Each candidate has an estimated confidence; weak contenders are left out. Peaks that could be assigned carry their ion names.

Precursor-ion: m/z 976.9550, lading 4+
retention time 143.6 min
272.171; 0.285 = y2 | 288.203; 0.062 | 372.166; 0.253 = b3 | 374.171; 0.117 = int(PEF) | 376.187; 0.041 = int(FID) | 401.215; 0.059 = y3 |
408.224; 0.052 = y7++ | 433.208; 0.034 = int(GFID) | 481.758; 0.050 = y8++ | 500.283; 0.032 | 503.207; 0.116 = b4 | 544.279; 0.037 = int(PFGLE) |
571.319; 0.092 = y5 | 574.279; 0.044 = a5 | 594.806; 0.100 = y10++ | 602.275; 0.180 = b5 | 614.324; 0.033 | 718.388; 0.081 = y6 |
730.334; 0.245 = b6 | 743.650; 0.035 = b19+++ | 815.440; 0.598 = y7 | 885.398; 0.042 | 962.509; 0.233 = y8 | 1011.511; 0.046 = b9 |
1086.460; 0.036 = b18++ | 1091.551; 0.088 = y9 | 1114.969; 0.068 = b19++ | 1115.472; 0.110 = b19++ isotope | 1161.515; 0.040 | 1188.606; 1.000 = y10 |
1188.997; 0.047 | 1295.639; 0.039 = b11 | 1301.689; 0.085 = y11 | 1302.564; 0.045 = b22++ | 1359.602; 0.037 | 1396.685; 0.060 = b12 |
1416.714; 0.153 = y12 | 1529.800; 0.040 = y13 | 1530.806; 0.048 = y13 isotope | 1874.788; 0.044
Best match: AHYMVQPLAFHTPDC[Carbamidomethyl]N[Deamidated]C[Carbamidomethyl]QGFIDLPEFPFGLEPR (moderate)
Neutral mass: 3903.791 Da

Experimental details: Taxonomy: Dicentrarchus labrax. Digestion was done with trypsin. Instrument of acquisition: Q Exactive.